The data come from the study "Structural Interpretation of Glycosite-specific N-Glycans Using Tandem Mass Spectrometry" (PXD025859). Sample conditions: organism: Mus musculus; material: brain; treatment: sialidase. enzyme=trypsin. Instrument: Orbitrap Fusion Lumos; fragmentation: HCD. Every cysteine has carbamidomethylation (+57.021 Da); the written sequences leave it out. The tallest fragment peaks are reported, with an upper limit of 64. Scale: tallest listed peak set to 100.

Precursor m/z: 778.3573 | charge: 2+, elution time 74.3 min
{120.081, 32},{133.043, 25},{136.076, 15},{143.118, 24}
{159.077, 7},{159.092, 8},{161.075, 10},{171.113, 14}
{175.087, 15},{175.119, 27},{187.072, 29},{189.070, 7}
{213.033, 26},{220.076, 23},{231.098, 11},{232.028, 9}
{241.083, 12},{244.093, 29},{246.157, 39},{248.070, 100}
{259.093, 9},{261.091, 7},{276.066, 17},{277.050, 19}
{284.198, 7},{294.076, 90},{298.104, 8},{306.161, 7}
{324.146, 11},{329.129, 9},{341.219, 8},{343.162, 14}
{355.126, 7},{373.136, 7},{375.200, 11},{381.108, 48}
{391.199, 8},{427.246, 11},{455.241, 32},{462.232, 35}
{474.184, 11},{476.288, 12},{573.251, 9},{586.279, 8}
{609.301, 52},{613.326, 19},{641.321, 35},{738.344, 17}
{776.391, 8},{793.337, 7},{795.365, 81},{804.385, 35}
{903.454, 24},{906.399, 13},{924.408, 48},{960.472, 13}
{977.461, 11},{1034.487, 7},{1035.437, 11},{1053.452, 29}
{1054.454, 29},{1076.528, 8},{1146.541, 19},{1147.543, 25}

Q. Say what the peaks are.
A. 294.076 -> y2 | 381.108 -> y3 | 171.113 -> b2 | 284.198 -> b3 | 341.219 -> b4 | 977.461 -> b9 | 1076.528 -> b10 | 276.066 -> y2-H2O | 143.118 -> a2 | 133.043 -> immonium C(cam) | 136.076 -> immonium Y

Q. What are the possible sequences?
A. GILGYTEDQVVSCD (0.99)

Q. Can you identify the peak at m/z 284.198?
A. m/z 284.198: b3, the first 3 residues (GIL), charge 1+.

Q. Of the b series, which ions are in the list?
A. b2, b3, b4, b9 and b10.

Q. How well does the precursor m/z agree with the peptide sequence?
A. The deviation from the calculated m/z of 778.3509 is +8.3 ppm.